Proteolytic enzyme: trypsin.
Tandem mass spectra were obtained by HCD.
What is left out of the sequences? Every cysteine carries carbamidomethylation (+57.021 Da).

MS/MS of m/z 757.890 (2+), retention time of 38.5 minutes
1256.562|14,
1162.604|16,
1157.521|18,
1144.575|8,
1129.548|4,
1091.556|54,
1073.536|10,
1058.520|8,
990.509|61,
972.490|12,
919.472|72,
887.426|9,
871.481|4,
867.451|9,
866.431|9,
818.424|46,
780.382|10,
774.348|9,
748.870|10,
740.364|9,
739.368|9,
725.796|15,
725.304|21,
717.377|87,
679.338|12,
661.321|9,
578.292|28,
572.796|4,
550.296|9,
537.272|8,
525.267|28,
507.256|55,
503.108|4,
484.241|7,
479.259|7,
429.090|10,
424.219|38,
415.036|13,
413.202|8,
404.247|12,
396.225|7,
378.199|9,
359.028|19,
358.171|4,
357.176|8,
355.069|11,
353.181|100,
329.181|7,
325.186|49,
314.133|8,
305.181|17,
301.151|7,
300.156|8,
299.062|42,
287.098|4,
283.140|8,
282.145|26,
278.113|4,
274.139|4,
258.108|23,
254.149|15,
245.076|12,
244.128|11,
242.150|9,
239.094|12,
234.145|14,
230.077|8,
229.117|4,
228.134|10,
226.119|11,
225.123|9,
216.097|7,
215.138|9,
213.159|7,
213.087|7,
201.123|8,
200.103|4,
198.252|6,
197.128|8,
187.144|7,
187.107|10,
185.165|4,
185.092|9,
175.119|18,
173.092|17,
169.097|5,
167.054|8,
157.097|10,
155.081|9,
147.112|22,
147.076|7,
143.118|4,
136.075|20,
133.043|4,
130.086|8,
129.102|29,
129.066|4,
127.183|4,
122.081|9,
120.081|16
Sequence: (pyro)-QLGAATATTPSEVASK (very high)
Elemental formula: C64H107N17O25 | Theoretical neutral mass: 1513.7624 Da | Share of listed intensity explained: 65% | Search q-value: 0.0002 | Precursor neutral mass: 1513.765 Da | Residues the ladder does not order: Q1-L2, P10-E12
Labelled peaks:
int(GA)	129.066
y1-H2O	129.102
y1-NH3	130.086
y1	147.112
int(AT-H2O)	155.081
int(PS-CO)	157.097
int(AT)	173.092
int(PS)	185.092
a2	197.128
int(GAA)	200.103
int(EV-CO)	201.123
b2	225.123
int(AAT-H2O)	226.119
int(EV)	229.117
y2	234.145
int(LGA)	242.150
int(AAT)	244.128
a3	254.149
int(TAT)	274.139
b3	282.145
int(TTP)	300.156
int(GAAT)	301.151
y3	305.181
int(PSE)	314.133
a4	325.186
b4	353.181
a5	396.225
y4	404.247
int(PSEV)	413.202
b5	424.219
int(PSEVA)	484.241
b6-H2O	507.256
b6	525.267
y11-H2O(2+)	537.272
y12-H2O(2+)	572.796
b7-H2O	578.292
b8-H2O	679.338
y7	717.377
b9-H2O	780.382
y8	818.424
y9	919.472
y10-H2O	972.490
y10	990.509
y11	1091.556
y12-H2O	1144.575
y12	1162.604